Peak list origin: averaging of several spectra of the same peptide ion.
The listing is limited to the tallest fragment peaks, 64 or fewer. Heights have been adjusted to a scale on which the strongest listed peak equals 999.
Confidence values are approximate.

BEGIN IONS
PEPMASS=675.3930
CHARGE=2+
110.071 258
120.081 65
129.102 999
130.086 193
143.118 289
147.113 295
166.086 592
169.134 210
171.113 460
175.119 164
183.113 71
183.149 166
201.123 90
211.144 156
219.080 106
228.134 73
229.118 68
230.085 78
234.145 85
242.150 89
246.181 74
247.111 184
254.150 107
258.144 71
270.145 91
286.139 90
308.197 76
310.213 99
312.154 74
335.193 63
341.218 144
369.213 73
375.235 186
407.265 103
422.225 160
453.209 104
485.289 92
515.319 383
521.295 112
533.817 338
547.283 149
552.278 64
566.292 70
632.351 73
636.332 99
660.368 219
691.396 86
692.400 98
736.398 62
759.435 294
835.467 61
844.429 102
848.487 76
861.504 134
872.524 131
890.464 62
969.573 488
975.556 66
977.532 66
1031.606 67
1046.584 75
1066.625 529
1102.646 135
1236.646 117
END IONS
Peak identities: imm(H) = 110.071; y1-H2O = 129.102; y1-NH3 = 130.086; a2 = 143.118; y1 = 147.113; b2 = 171.113; y2 = 246.181; y5 = 515.319; b8 = 835.467
Best candidate: VAVDLSHIPTAVK
Certainty: 90%
PTMs: none
Monoisotopic mass: 1348.7715 Da
Protein's organism: Escherichia coli
Stretches of unproven order: V1-A2, V3-I8, P9-A11

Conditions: Sample: Escherichia coli. The experiment used HCD for fragmentation.